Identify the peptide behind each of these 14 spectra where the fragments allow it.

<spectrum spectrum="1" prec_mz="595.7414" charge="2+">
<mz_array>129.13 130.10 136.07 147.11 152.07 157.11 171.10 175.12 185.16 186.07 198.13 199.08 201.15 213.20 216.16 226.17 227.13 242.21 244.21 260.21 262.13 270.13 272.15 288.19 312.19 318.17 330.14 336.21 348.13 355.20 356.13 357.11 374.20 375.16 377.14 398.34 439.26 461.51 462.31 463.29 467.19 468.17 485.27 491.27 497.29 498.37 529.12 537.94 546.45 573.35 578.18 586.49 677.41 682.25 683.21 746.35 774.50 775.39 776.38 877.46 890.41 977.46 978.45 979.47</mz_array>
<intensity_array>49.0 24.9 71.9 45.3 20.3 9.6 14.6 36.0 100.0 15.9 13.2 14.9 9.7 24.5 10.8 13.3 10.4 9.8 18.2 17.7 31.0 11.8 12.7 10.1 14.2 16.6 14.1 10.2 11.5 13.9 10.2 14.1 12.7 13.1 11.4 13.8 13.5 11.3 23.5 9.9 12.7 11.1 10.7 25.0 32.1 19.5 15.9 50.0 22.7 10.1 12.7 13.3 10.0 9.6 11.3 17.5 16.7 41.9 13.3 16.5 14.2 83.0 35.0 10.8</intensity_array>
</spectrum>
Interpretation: QSMS(ph)SQSLDK
Match probability: 95%
Chemical formula: C43H76N13O22PS | Calculated mass: 1189.4686 Da | Precursor mass error: -0.3 ppm | Cleavages seen: 6 of 9
Fragment matches:
147.11 y1
262.13 y2
375.16 y3
462.31 y4
677.41 y6
216.16 b2
129.13 y1-H2O
746.35 y7-H3PO4
877.46 y8-H3PO4
198.13 b2-H2O
199.08 b2-NH3
330.14 b3-NH3
463.29 y4 13C

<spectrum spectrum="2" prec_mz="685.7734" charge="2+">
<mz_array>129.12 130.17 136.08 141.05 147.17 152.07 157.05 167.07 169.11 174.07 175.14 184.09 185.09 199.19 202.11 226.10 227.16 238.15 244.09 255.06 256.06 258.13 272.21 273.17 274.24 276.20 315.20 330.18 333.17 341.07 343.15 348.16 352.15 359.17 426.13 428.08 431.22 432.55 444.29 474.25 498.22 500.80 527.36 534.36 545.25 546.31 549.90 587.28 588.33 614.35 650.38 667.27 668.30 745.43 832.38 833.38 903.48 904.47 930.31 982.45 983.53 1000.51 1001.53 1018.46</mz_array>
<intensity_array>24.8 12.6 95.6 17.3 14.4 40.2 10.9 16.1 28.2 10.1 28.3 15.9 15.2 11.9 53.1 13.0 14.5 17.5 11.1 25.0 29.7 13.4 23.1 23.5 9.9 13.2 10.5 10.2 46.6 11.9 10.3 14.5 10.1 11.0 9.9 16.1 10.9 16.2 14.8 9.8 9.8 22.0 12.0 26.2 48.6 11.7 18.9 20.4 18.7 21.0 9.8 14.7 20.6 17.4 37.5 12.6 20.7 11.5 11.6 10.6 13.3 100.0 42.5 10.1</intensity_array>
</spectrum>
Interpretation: NSAPASMS(ph)PDGTR
Match probability: 99%
Chemical formula: C50H84N17O24PS | Calculated mass: 1369.5333 Da | Precursor mass error: -0.8 ppm | Cleavages seen: 7 of 12
Fragment matches:
175.14 y1
276.20 y2
333.17 y3
545.25 y5
930.31 y8
549.90 y10++
202.11 b2
273.17 b3
258.13 y2-H2O
315.20 y3-H2O
431.22 y4-NH3
614.35 y6-H3PO4
745.43 y7-H3PO4
832.38 y8-H3PO4
903.48 y9-H3PO4
1000.51 y10-H3PO4
184.09 b2-H2O
255.06 b3-H2O
256.06 b3-NH3
352.15 b4-H2O
174.07 a2
546.31 y5 13C
833.38 y8-H3PO4 13C
904.47 y9-H3PO4 13C

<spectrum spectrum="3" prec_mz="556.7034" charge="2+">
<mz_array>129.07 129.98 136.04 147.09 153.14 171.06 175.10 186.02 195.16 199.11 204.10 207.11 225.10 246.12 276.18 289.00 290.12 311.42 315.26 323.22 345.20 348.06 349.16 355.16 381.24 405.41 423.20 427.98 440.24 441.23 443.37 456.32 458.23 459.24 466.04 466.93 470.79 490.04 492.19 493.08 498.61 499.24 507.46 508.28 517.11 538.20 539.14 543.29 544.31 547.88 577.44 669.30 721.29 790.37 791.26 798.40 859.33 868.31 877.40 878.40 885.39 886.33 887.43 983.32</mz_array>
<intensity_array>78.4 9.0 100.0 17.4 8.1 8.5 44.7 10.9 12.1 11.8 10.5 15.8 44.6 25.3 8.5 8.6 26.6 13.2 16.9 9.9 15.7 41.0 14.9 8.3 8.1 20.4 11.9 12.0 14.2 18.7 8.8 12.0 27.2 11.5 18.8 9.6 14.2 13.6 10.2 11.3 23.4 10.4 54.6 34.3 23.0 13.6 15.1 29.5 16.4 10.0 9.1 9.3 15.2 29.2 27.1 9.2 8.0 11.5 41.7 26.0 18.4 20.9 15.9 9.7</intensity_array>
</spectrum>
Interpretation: HSS(ph)GSASEDR
Match probability: 90%
Chemical formula: C38H62N15O22P | Calculated mass: 1111.3931 Da | Precursor mass error: -0.8 ppm | Cleavages seen: 6 of 9
Fragment matches:
175.10 y1
290.12 y2
577.44 y5
721.29 y7
225.10 b2
348.06 b7++
790.37 y8-H3PO4
877.40 y9-H3PO4
207.11 b2-H2O
507.46 p-H3PO4++
547.88 p-H2O++
878.40 y9-H3PO4 13C

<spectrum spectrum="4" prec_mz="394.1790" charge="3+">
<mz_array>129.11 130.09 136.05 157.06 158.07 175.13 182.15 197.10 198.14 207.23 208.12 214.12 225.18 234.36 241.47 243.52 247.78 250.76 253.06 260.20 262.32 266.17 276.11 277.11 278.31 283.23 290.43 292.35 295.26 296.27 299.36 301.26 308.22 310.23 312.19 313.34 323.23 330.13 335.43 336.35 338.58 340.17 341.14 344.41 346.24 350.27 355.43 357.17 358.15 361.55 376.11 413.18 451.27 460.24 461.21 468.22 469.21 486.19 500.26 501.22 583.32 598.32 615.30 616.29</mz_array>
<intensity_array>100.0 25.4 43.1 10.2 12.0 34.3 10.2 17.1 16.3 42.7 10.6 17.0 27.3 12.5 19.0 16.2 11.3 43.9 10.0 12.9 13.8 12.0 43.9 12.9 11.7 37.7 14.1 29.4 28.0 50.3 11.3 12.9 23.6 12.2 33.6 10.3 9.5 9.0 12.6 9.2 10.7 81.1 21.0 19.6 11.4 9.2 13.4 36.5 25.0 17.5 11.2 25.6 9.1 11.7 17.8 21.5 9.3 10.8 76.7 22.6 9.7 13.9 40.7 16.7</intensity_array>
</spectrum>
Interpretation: RGS(ph)GKDSHTR
Match probability: 98%
Chemical formula: C42H74N19O19P | Calculated mass: 1179.5146 Da | Precursor mass error: +0.5 ppm | Cleavages seen: 6 of 9
Fragment matches:
175.13 y1
276.11 y2
413.18 y3
207.23 y3++
500.26 y4
250.76 y4++
615.30 y5
308.22 y5++
214.12 b2
158.07 y1-NH3
197.10 b2-NH3
340.17 b4-H3PO4
583.32 b6-H3PO4
292.35 b6-H3PO4++
129.11 a1
501.22 y4 13C
616.29 y5 13C

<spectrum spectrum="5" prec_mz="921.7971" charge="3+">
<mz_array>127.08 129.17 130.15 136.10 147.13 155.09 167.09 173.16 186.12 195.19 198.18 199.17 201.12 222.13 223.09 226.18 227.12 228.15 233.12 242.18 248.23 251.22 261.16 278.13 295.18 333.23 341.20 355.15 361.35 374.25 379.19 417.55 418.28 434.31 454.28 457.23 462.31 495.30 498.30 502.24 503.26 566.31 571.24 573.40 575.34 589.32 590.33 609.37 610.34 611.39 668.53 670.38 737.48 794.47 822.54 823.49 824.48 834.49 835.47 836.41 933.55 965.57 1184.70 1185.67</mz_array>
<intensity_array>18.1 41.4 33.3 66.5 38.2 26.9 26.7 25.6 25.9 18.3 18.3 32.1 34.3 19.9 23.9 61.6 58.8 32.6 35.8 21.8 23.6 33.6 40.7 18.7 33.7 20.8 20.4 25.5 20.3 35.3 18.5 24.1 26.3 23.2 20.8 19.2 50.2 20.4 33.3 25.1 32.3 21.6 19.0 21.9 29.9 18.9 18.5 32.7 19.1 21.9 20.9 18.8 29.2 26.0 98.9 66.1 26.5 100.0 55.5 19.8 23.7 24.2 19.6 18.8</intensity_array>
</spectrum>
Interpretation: unknown

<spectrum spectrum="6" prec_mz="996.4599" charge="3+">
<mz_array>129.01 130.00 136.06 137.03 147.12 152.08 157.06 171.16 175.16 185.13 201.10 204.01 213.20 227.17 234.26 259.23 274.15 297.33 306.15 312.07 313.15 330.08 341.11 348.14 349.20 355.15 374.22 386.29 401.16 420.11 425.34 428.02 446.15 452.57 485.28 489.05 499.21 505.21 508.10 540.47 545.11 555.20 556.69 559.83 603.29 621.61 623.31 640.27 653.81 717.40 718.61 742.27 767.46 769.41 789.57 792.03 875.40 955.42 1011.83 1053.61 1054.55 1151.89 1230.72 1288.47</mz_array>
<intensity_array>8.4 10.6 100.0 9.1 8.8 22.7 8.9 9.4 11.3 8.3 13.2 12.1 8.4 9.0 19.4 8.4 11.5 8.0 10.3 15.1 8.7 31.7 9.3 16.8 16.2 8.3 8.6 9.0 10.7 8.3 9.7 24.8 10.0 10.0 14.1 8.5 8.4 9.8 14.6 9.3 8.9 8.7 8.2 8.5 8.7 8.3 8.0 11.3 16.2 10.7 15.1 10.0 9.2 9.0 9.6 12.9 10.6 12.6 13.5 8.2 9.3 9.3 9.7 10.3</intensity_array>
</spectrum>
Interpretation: NRDIWVAT(ph)GIVSWGIGC(cam)GEGYGFYTK picked at isotope +1
Match probability: 50%
Next best: NRDIWVATGIVS(ph)WGIGC(cam)GEGYGFYTK picked at isotope +1 (confidence 35%); NRDIWVATGIVSWGIGC(cam)GEGYGFYT(ph)K picked at isotope +1 (confidence 10%)
Fragment matches (first sequence):
147.12 y1
1151.89 y21++
386.29 b3
499.21 b4
875.40 b15++
1011.83 b18++
129.01 y1-H2O
130.00 y1-NH3
767.46 b6-NH3
769.41 b14-H3PO4++
623.31 b17-H3PO4+++
1288.47 b23++ or b11-NH3
136.06 immonium Y

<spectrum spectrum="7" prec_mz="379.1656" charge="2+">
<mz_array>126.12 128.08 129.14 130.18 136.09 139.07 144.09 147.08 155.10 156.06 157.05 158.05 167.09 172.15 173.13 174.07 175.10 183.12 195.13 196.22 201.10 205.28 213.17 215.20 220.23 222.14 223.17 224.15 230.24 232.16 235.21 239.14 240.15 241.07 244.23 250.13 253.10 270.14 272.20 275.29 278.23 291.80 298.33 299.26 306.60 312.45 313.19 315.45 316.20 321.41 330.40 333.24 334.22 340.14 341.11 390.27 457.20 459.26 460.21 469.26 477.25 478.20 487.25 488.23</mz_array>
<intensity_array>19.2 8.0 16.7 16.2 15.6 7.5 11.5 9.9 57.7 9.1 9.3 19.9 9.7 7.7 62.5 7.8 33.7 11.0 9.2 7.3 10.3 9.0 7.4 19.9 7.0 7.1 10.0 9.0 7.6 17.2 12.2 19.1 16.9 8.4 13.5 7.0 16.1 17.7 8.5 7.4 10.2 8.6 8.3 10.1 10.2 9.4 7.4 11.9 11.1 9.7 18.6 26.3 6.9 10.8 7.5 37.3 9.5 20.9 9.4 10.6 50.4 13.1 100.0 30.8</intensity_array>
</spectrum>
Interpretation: S(ph)LSGTGR
Match probability: 95%
Chemical formula: C26H49N10O14P | Calculated mass: 756.3167 Da | Precursor mass error: -0.1 ppm | Cleavages seen: 5 of 6
Fragment matches:
175.10 y1
232.16 y2
333.24 y3
390.27 y4
477.25 y5
459.26 y5-H2O
183.12 b2-H3PO4
270.14 b3-H3PO4
253.10 a2
340.14 a3
478.20 y5 13C

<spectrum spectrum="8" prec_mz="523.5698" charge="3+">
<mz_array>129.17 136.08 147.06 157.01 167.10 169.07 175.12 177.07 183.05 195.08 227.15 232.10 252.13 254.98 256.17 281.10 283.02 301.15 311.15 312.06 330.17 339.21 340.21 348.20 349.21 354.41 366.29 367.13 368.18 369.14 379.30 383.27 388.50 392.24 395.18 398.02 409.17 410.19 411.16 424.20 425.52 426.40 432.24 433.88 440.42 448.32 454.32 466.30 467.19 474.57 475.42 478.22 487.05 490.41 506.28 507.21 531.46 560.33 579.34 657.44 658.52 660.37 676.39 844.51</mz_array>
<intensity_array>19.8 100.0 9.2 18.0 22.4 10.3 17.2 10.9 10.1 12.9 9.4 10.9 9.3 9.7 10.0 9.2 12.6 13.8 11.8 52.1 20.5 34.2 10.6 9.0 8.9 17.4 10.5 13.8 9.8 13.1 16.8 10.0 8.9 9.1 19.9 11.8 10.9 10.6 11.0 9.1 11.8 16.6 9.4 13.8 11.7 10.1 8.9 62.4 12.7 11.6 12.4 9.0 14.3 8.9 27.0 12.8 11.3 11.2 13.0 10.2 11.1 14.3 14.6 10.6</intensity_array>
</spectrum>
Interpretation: SS(ph)PFKVS(ph)PLSFGR
Match probability: 80%
Next best: S(ph)SPFKVS(ph)PLSFGR (confidence 20%)
Fragment matches (first sequence):
175.12 y1
232.10 y2
379.30 y3
466.30 y4
579.34 y5
676.39 y6
254.98 b2
844.51 y8-H3PO4
467.19 y4 13C

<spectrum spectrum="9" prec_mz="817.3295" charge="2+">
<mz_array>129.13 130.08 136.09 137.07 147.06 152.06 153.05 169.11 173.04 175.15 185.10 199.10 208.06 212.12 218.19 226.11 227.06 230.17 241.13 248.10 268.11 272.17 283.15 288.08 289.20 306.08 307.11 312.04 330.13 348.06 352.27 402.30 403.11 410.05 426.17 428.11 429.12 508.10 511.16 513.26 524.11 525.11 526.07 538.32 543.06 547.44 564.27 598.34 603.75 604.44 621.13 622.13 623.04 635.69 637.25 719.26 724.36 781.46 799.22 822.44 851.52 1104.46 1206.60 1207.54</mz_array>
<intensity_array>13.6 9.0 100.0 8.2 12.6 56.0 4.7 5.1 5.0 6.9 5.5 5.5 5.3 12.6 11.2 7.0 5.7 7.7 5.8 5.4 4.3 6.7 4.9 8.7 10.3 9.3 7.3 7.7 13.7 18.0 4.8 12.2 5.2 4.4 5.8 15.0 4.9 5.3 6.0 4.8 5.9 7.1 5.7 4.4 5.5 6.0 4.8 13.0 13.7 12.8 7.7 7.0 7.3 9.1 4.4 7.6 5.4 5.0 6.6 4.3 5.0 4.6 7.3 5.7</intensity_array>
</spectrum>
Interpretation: GATADDS(ph)GGGS(ph)PVLAAK
Match probability: 85%
Next best: GAT(ph)ADDSGGGS(ph)PVLAAK (confidence 10%)
Chemical formula: C60H102N18O31P2 | Calculated mass: 1632.6434 Da | Precursor mass error: +0.7 ppm | Cleavages seen: 8 of 16
Fragment matches (first sequence):
147.06 y1
218.19 y2
289.20 y3
402.30 y4
598.34 y6
822.44 y8
129.13 b2
230.17 b3
272.17 y3-NH3
136.09 y3-H2O++
724.36 y8-H3PO4
781.46 y9-H3PO4
212.12 b3-H2O
283.15 b4-H2O
513.26 b6-H2O

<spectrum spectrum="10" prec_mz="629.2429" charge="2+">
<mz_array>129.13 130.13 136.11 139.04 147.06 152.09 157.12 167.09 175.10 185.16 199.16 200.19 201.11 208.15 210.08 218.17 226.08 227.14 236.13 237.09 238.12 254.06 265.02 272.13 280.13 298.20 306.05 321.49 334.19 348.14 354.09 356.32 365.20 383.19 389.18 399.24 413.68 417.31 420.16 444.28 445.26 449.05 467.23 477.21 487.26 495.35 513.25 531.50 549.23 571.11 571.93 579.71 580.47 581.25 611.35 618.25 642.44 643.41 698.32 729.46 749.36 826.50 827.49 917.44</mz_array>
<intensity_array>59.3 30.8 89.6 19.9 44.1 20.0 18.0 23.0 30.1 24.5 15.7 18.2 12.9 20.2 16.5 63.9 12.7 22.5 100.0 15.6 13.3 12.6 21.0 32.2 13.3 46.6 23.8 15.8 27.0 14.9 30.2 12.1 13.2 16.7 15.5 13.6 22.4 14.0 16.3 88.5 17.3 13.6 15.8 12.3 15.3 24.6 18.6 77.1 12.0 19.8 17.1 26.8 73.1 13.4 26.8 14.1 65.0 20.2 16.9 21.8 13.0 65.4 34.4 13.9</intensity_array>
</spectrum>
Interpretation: S(ph)PS(ph)PSPTPEAK
Match probability: 99%
Chemical formula: C47H78N12O24P2 | Calculated mass: 1256.4727 Da | Precursor mass error: -1.2 ppm | Cleavages seen: 7 of 10
Fragment matches:
147.06 y1
218.17 y2
444.28 y4
642.44 y6
729.46 y7
365.20 y7++
826.50 y8
265.02 b2
129.13 y1-H2O
200.19 y2-H2O
167.09 b2-H3PO4
334.19 b3-H3PO4
580.47 p-H3PO4++
445.26 y4 13C
643.41 y6 13C
827.49 y8 13C

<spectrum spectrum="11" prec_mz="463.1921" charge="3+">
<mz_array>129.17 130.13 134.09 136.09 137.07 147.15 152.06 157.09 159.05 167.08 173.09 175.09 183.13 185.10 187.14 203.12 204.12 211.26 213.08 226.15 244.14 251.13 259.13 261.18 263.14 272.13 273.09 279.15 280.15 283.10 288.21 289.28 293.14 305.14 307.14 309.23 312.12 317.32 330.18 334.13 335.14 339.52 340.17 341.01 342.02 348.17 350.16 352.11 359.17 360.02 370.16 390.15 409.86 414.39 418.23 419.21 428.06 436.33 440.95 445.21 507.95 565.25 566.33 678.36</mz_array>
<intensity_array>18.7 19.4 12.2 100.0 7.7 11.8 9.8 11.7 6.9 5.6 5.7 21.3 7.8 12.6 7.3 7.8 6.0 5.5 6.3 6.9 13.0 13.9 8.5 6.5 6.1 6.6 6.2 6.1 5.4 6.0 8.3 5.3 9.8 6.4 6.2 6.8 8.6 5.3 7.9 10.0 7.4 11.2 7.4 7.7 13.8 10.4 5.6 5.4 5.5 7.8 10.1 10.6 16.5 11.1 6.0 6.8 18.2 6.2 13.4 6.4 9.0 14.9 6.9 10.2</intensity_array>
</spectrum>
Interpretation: no reliable match

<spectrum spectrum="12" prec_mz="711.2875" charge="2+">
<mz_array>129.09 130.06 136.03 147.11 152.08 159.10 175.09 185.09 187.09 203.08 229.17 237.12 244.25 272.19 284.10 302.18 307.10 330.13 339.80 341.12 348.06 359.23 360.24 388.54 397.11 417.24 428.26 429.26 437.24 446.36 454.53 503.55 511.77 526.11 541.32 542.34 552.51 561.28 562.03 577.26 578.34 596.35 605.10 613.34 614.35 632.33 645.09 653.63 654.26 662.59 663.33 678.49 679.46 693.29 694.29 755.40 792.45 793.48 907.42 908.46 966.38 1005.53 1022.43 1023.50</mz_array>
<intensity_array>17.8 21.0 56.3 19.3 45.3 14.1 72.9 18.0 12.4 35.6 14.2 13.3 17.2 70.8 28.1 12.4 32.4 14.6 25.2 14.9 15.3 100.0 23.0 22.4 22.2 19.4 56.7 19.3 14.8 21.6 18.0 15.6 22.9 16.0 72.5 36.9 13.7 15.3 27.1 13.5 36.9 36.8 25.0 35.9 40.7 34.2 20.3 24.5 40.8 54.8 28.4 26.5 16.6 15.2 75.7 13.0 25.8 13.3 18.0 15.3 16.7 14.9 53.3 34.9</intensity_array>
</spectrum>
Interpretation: DSVDDNHLS(ph)PSR
Match probability: 95%
Chemical formula: C53H85N18O26P | Calculated mass: 1420.5620 Da | Precursor mass error: -1.1 ppm | Cleavages seen: 6 of 11
Fragment matches:
359.23 y3
526.11 y4
1005.53 y8
654.26 y11++
203.08 b2
302.18 b3
417.24 b4
341.12 y3-H2O
428.26 y4-H3PO4
541.32 y5-H3PO4
678.49 y6-H3PO4
339.80 y6-H3PO4++
792.45 y7-H3PO4
907.42 y8-H3PO4
1022.43 y9-H3PO4
185.09 b2-H2O
284.10 b3-H2O
175.09 y1 or a2
662.59 p-H3PO4++
360.24 y3 13C
429.26 y4-H3PO4 13C
793.48 y7-H3PO4 13C
1023.50 y9-H3PO4 13C

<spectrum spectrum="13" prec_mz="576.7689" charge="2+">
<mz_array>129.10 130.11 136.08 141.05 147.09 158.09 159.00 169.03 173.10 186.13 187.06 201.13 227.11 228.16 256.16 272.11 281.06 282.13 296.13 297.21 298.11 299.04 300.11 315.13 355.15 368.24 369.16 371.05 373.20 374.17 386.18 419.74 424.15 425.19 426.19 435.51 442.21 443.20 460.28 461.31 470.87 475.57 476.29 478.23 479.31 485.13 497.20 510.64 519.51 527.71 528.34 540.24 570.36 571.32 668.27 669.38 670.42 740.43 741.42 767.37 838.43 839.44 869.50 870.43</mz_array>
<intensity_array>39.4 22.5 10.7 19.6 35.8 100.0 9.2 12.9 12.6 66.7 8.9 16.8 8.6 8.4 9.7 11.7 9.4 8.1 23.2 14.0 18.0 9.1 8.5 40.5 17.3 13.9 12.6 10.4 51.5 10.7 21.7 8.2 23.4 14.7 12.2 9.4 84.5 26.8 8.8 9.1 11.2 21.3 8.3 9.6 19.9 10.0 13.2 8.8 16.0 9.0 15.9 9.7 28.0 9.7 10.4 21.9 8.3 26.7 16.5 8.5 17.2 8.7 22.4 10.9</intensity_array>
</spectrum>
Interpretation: NAEAVKS(ph)PEK
Match probability: 99%
Chemical formula: C45H78N13O20P | Calculated mass: 1151.5224 Da | Precursor mass error: +0.8 ppm | Cleavages seen: 7 of 9
Fragment matches:
147.09 y1
373.20 y3
540.24 y4
668.27 y5
767.37 y6
838.43 y7
419.74 y7++
186.13 b2
315.13 b3
386.18 b4
129.10 y1-H2O
442.21 y4-H3PO4
570.36 y5-H3PO4
669.38 y6-H3PO4
740.43 y7-H3PO4
869.50 y8-H3PO4
169.03 b2-NH3
298.11 b3-NH3
368.24 b4-H2O
158.09 a2
374.17 y3 13C
443.20 y4-H3PO4 13C
571.32 y5-H3PO4 13C
670.42 y6-H3PO4 13C
741.42 y7-H3PO4 13C
839.44 y7 13C
870.43 y8-H3PO4 13C

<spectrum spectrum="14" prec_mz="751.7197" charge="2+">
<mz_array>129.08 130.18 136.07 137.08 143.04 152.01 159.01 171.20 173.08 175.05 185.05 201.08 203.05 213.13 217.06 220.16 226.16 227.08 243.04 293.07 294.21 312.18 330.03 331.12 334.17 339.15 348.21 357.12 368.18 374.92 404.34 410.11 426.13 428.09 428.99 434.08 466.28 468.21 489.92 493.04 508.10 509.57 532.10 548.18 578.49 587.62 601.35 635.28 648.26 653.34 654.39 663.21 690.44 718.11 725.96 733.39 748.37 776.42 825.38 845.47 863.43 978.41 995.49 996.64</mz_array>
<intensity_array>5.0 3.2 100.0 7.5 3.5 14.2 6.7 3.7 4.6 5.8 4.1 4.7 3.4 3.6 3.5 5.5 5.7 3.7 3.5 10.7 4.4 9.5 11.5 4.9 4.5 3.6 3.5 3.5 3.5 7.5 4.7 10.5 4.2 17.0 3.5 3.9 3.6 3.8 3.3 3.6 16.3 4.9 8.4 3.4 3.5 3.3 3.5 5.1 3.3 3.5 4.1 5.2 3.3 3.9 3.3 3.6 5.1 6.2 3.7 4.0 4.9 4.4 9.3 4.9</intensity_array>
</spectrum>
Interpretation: no reliable match

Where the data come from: The material is from Mus musculus. Note that the instrument was Orbitrap Fusion Lumos. Fragment m/z values are accurate only to about 0.5.